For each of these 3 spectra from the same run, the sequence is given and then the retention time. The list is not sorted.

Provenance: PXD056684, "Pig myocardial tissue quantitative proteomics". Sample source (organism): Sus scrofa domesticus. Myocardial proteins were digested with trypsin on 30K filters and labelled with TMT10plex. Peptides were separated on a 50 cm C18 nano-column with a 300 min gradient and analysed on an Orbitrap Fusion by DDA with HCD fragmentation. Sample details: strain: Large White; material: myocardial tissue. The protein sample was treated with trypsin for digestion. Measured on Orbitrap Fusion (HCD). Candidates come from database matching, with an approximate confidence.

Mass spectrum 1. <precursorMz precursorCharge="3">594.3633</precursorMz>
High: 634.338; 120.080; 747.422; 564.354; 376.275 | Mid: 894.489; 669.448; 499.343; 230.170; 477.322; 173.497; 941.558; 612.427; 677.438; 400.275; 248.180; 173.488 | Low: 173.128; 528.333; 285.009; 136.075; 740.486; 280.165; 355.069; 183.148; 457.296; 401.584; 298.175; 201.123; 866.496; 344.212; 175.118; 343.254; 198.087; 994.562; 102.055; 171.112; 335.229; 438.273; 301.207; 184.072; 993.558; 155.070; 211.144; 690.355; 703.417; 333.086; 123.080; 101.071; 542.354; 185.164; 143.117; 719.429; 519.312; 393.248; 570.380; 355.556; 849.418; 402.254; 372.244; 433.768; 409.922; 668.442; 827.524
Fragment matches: 101.071 imm. Q, 230.170 whole tag, 400.275 b(2), 499.343 b(3), 542.354 y(5), 612.427 b(4), 669.448 b(5), 740.486 b(6), 827.524 b(7), 941.558 b(9)
Putative peptide: [TMT6plex]-VAVLGASGGIGQPLSLL
Chance of being right: 99%
Eluted at 297.0 min

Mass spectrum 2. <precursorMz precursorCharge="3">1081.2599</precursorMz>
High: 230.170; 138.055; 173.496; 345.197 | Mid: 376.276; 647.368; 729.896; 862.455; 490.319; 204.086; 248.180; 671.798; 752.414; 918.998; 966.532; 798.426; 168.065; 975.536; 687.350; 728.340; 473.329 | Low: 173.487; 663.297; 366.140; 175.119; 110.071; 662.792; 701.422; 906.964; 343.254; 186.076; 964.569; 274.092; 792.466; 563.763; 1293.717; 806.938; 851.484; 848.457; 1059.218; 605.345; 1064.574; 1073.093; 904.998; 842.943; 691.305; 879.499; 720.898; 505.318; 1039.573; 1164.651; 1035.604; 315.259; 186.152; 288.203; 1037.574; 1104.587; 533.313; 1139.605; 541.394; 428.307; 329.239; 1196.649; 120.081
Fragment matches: 110.071 imm. H, 120.081 imm. F, 230.170 whole tag, 345.197 b(1), 376.276 y(1), 490.319 y(2), 605.345 y(3), 687.350 b(4), 720.898 b(9)-H2O++, 729.896 b(9)++, 752.414 y(4), 798.426 b(10)++, 851.484 y(5), 862.455 b(11)++, 918.998 b(12)++, 964.569 y(6), 966.532 b(13)-H2O++, 975.536 b(13)++, 1035.604 y(7), 1039.573 b(14)++, 1139.605 b(16)++, 1164.651 y(8)
Putative peptide: [TMT6plex]-N[Deamidated]NIDK[TMT6plex]LEGDHQLIQEALVFDNK[TMT6plex]
Chance of being right: 98%
Eluted at 186.0 min

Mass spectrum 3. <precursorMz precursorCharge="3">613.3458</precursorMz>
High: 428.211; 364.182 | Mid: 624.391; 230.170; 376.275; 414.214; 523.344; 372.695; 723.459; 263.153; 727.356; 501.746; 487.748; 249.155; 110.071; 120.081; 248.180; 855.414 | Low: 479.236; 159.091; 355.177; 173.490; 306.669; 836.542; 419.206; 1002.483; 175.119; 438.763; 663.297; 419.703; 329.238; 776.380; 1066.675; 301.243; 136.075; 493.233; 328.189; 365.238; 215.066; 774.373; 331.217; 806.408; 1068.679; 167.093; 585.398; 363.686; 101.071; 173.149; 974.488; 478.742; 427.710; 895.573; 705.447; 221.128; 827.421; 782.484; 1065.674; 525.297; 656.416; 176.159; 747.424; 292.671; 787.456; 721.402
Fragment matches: 101.071 imm. Q, 110.071 imm. H, 120.081 imm. F, 230.170 whole tag, 263.153 b(2)++, 306.669 b(3)++, 331.217 b(1), 355.177 b(4)-H2O++, 364.182 b(4)++, 376.275 y(1), 419.206 b(5)-H2O++, 419.703 b(5)-NH3++, 428.211 b(5)++, 493.233 b(6)-NH3++, 501.746 b(6)++, 523.344 y(2), 525.297 b(2), 624.391 y(3), 705.447 y(4)-H2O, 723.459 y(4), 727.356 b(4), 827.421 a(5), 836.542 y(5), 855.414 b(5), 974.488 a(6), 1002.483 b(6)
Putative peptide: [TMT6plex]-TH[Carbamidomethyl]SDQFLVTFK[TMT6plex]
Chance of being right: 90%
Eluted at 97.1 min